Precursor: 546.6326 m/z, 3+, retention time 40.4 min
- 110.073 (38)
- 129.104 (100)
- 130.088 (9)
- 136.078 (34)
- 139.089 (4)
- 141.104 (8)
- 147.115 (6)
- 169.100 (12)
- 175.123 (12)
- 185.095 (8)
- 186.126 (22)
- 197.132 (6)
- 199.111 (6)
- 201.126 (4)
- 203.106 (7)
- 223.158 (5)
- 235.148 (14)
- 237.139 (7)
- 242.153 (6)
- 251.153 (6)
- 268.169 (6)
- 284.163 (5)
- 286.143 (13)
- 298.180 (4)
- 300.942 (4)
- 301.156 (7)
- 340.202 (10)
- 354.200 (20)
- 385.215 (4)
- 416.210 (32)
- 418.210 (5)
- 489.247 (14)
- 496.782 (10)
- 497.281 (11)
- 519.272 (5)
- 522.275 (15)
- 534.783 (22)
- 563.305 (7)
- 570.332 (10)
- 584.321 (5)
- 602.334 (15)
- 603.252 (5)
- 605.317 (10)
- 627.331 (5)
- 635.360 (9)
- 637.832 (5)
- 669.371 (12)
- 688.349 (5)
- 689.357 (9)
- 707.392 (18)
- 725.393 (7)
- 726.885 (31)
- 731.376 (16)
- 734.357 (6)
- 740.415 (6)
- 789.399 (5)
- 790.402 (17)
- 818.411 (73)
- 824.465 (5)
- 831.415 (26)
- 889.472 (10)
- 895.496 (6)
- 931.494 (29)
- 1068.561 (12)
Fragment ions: y1 at 175.123, y3 at 418.210, y4 at 489.247, y5 at 602.334, y6 at 731.376, y7 at 818.411, y8 at 931.494, y9 at 1068.561, y9 2+ at 534.783, y12 2+ at 669.371, y13 2+ at 726.885, b2 at 186.126, b3 at 301.156, b6 at 570.332, b7 at 707.392, b7 2+ at 354.200, y5-H2O at 584.321, b2-NH3 at 169.100, internal IS at 201.126, internal HI-CO at 223.158, internal VH at 237.139, internal HI at 251.153, internal DGL at 286.143, internal DGLV at 385.215, Imm-H at 110.073
Putative peptide: GKDGLVHISELANER
Certainty: 0.99
Modified residues: none | Elemental formula: C69H116N22O24 | Calculated monoisotopic mass: 1636.8533 Da | Mass error: +13.8 ppm | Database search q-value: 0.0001 | Order not shown by the fragments: G1-K2, G4-V6, N13-E14
Probably co-isolated: VPAVFTASATK, charge 2, m/z 546.32; its peaks: y1 at 147.115, b2 at 197.132, b3 at 268.169, y7 at 725.393, y8 at 824.465, y9 at 895.496

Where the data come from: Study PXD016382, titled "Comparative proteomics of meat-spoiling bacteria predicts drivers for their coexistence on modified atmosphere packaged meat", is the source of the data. Sample details: material: bacterial cells; medium: meat simulation medium; time: exponential growth phase. The protease used was trypsin. The instrument was Q Exactive HF-X, and the fragmentation method was HCD.